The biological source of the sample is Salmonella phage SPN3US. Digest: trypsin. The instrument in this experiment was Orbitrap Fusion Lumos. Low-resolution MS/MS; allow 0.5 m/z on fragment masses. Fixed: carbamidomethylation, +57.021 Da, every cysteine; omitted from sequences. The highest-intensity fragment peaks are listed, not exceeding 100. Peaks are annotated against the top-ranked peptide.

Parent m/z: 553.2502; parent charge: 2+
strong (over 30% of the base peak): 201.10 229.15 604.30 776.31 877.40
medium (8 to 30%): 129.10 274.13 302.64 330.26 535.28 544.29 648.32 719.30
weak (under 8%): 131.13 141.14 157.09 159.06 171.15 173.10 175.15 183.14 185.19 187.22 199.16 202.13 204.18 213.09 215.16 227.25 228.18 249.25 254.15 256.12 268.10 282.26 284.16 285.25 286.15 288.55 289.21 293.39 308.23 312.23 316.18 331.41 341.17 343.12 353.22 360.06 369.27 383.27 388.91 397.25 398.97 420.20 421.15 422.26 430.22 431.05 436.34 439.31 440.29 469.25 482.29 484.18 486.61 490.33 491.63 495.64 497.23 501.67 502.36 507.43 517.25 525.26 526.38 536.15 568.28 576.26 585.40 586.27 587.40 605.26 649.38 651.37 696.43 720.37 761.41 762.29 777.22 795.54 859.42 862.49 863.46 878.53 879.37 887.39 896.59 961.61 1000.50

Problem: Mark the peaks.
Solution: y(3) = 289.21, y(5) = 604.30, y(5)^2 = 302.64, y(6) = 719.30, y(7) = 776.31, y(8) = 877.40, b(2) = 229.15, b(3) = 330.26, y(2)-17 = 215.16, y(5)-18 = 586.27, b(3)-18 = 312.23, b(4)-18 = 369.27, b(5)-18 = 484.18, a(2) = 201.10, precursor-18^2 = 544.29, y(5) isotope = 605.26, y(6) isotope = 720.37, y(7) isotope = 777.22, y(8) isotope = 878.53

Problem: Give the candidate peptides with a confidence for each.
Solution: {"DLTGDPW(diox)GGR": "90%"}

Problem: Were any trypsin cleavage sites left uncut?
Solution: No missed cleavages.

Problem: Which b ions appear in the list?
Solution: b2 and b3.

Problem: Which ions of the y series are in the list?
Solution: y3, y5, y6, y7 and y8.